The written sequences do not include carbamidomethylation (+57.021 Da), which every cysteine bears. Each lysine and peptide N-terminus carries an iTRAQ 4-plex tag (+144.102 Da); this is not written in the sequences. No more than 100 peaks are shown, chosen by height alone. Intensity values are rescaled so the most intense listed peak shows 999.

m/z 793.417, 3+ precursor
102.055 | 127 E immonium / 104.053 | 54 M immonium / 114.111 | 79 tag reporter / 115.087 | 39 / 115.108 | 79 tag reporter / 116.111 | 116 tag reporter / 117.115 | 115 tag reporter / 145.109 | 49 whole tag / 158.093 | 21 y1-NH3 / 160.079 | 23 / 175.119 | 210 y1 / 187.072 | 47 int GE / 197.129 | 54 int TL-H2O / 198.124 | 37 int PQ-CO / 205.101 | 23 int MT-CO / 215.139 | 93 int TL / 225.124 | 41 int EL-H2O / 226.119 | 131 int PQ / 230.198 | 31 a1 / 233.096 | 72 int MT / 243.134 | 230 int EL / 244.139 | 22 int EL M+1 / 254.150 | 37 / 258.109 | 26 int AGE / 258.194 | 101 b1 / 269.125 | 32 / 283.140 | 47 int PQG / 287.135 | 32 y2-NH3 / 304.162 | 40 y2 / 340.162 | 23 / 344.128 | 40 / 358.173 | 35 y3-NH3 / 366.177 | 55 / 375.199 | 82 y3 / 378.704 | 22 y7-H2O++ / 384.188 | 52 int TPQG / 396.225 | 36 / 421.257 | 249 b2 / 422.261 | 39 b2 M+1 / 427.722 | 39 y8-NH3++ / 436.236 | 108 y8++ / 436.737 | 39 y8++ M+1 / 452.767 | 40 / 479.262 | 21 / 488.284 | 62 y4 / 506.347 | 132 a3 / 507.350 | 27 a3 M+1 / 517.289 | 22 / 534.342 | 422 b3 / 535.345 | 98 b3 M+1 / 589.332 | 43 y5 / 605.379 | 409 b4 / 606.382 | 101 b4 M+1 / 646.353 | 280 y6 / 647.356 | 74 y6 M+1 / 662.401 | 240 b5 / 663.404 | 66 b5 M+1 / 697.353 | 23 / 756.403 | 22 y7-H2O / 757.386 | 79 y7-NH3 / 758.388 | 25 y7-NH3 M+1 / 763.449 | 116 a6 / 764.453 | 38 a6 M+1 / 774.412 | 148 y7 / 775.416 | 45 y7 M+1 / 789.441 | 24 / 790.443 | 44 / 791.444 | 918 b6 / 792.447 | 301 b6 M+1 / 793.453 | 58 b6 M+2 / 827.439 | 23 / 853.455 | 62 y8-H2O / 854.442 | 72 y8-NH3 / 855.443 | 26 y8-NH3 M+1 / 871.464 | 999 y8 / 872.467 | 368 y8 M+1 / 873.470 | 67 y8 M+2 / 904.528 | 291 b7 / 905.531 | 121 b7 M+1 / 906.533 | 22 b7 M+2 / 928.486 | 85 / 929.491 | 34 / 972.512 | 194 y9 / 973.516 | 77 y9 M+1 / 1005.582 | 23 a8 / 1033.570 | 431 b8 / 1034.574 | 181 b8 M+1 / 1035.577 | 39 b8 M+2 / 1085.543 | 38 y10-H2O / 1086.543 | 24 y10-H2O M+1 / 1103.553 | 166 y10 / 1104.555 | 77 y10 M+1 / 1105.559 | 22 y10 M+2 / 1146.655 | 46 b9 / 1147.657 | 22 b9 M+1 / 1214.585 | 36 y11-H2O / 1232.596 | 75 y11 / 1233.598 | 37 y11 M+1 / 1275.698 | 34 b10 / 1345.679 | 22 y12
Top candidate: LYLAGELELEMTPQGTLAER
Est. probability: 0.99
Other candidates: none in contention
PTMs: only the fixed ones
Formula: C102[13C]3H172N25[15N]O34S
Theoretical neutral mass: 2377.2321 Da
Intensity explained: 94%
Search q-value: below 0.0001
Order taken from the database: none

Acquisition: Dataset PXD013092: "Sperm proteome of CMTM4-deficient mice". Derived from Mus musculus. Sample details: material: sperm; itraq mix: Cmtm4 knockout and wild type. Digestion enzyme: trypsin. Instrument of acquisition: Q Exactive.